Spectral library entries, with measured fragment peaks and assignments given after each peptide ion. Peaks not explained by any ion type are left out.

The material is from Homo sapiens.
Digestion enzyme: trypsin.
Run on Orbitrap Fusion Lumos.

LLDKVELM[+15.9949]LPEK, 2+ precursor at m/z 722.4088
picco 129.1018: 78 (y1-H2O)
picco 130.0858: 17 (y1-NH3)
picco 147.1125: 32 (y1)
picco 199.1802: 66 (a2)
picco 215.1379: 18 (internal EL-CO)
picco 227.1026: 23 (internal PE)
picco 227.1751: 28 (b2)
picco 243.1321: 12 (internal EL)
picco 244.1290: 46 (internal DK)
picco 258.1436: 11 (y2-H2O)
picco 342.2029: 11 (b3)
picco 343.1995: 13 (internal DKV)
picco 355.1984: 10 (y3-H2O)
picco 373.2081: 100 (y3)
picco 486.2907: 19 (y4)
picco 551.8136: 16 (y9^2)
picco 569.3609: 24 (b5)
picco 609.3221: 27 (y10^2)
picco 633.3253: 17 (y5)
picco 665.8680: 11 (y11^2)
picco 682.4088: 12 (y6-CH4SO)
picco 690.4110: 30 (p-CH4SO^2)
picco 746.4166: 24 (y6)
picco 875.4526: 76 (y7)
picco 910.5199: 31 (y8-CH4SO)
picco 974.5215: 64 (y8)
picco 1007.6099: 14 (b9-CH4SO)
picco 1153.6378: 16 (y10-CH4SO)
picco 1217.6439: 32 (y10)
Probability: 99%

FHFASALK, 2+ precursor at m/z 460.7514
picco 110.0708: 29 (imm H)
picco 120.0803: 30 (imm F)
picco 129.1018: 39 (y1-H2O)
picco 130.0858: 34 (y1-NH3)
picco 147.1124: 55 (y1)
picco 257.1392: 39 (a2)
picco 260.1965: 17 (y2)
picco 285.1342: 100 (b2)
picco 288.1338: 5 (internal FAS-H2O)
picco 306.1445: 5 (internal FAS)
picco 331.2350: 7 (y3)
picco 377.1819: 9 (internal FASA)
picco 387.2188: 65 (y7^2)
picco 418.2658: 9 (y4)
picco 432.2027: 17 (b3)
picco 489.3033: 22 (y5)
picco 503.2391: 6 (b4)
picco 572.2619: 7 (b5-H2O)
picco 636.3707: 90 (y6)
picco 643.2982: 14 (b6-H2O)
picco 661.3088: 16 (b6)
picco 773.4305: 7 (y7)
Probability: 99%

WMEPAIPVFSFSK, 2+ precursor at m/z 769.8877
picco 141.1018: 4 (internal PA-CO)
picco 159.0906: 27 (imm W)
picco 169.0960: 14 (internal PA)
picco 169.1328: 4 (internal PV-CO)
picco 197.1279: 4 (internal PV)
picco 282.1805: 9 (internal PAI)
picco 290.1310: 43 (a2)
picco 298.1401: 5 (internal EPA)
picco 318.1255: 26 (b2)
picco 344.1961: 6 (internal PVF)
picco 431.2267: 5 (internal PVFS)
picco 447.1703: 13 (b3)
picco 468.2452: 10 (y4)
picco 546.8042: 4 (y10^2)
picco 578.2964: 5 (internal PVFSF)
picco 615.3120: 14 (y5)
picco 625.3734: 3 (internal PAIPVF)
picco 811.4337: 100 (y7)
picco 924.5186: 10 (y8)
picco 1092.6073: 82 (y10)
picco 1203.6383: 7 (y11-H2O)
picco 1221.6484: 17 (y11)
picco 1352.7023: 6 (y12)
Probability: 99%

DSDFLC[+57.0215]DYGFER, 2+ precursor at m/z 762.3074
picco 133.0428: 2 (imm C(cam))
picco 136.0747: 5 (imm Y)
picco 158.0917: 3 (y1-NH3)
picco 175.0706: 8 (a2)
picco 175.1183: 13 (y1)
picco 185.0550: 13 (b2-H2O)
picco 203.0655: 10 (b2)
picco 235.1072: 12 (internal DF-CO)
picco 263.1014: 5 (internal DF)
picco 276.0631: 4 (internal C[+57.0215]D)
picco 300.0821: 32 (b3-H2O)
picco 304.1628: 5 (y2)
picco 318.0927: 48 (b3)
picco 350.1329: 5 (internal SDF)
picco 437.1654: 11 (a4)
picco 465.1616: 14 (b4)
picco 508.2509: 19 (y4)
picco 578.2434: 3 (b5)
picco 671.3141: 43 (y5)
picco 786.3412: 29 (y6)
picco 946.3712: 100 (y7)
picco 1059.4550: 57 (y8)
picco 1206.5243: 14 (y9)
picco 1321.5465: 6 (y10)
Probability: 99%